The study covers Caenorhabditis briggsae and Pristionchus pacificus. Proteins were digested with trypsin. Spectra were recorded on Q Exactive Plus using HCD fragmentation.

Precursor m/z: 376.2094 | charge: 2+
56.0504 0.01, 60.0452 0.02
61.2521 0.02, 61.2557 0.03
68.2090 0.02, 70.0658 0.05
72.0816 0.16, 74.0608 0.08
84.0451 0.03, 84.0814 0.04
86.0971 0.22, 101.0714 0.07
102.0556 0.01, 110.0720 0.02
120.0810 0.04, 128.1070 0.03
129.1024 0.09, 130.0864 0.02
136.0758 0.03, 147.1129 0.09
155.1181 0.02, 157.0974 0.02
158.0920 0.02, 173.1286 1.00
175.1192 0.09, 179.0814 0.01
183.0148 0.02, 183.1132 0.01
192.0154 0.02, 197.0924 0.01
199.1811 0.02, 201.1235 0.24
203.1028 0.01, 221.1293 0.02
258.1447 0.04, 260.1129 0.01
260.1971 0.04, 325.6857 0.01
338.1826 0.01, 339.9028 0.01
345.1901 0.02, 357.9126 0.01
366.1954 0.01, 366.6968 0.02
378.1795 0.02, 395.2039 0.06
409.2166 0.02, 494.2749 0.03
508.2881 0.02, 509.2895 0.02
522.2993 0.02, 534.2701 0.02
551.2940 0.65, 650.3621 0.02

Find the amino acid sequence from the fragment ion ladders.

Precursor at m/z 376.2094 and 2+, hence neutral mass 750.404 Da.

Beginning at water plus a proton (19.018), read the y ions from the C-terminus:
y1 175.1192: +156.1014 = R
y2 338.1826: +163.0634 = Y
y3 395.2039: +57.0213 = G
y4 494.2749: +99.0710 = V
y5 551.2940: +57.0191 = G
y6 650.3621: +99.0681 = V
Gap from the last y ion to MH+: 101.05 = T

b-ion ladder, read starting at the N-terminus, from a single proton (1.007):
b2 201.1235: +200.1162 = a gap (could be L/I + S, or T + V, in either order)
b3 258.1447: +57.0212 = G

The match is TVGVGYR (calculated mass 750.402 Da).

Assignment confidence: 0.99
Matched peaks: 72.0816 is imm V, 74.0608 is a1, 129.1024 is internal-VG-CO, 136.0758 is imm Y, 157.0974 is internal-VG, 158.0920 is y1-NH3, 173.1286 is a2, 175.1192 is y1, 183.1132 is b2-H2O, 201.1235 is b2, 258.1447 is b3, 325.6857 is y6^2, 338.1826 is y2, 378.1795 is y3-NH3, 395.2039 is y3, 494.2749 is y4, 534.2701 is y5-NH3, 551.2940 is y5, 650.3621 is y6